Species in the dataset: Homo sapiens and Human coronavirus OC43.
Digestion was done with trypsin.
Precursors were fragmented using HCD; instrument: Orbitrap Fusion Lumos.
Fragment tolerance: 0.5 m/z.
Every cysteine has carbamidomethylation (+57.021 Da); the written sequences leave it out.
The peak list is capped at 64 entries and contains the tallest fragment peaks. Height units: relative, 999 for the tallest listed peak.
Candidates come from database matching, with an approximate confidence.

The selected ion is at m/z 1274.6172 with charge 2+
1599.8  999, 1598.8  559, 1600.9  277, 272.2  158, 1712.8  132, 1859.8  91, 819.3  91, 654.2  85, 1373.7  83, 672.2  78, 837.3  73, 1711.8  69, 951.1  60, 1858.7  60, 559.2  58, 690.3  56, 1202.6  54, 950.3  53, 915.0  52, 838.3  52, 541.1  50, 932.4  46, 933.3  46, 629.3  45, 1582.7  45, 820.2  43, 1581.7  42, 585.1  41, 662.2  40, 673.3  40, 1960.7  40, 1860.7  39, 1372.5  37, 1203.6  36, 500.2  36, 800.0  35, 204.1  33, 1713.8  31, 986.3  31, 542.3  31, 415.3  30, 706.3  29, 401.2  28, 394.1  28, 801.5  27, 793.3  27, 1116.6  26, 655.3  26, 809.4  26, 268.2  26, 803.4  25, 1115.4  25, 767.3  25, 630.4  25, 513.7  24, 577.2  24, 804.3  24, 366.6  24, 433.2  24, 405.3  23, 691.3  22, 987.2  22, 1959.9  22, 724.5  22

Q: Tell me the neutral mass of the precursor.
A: Result 2547.220 Da; calc: (m/z − 1.00728) × 2.

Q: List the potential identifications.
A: LFSGPSTFIPEGLSENQDEVEPR 0.99

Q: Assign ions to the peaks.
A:
272.2	y2
401.2	y3
405.3	b4
500.2	y4
629.3	y5
630.4	y5 13C
662.2	a7
672.2	b7-H2O
673.3	b7-H2O 13C
690.3	b7
691.3	b7 13C
800.0	y14²⁺
809.4	a8
819.3	b8-H2O
820.2	b8-H2O 13C
837.3	b8
932.4	b9-H2O
950.3	b9
986.3	y8
987.2	y8 13C
1115.4	y9
1202.6	y10
1203.6	y10 13C
1372.5	y12
1581.7	y14-NH3
1582.7	y14-NH3 13C
1598.8	y14
1711.8	y15
1858.7	y16
1959.9	y17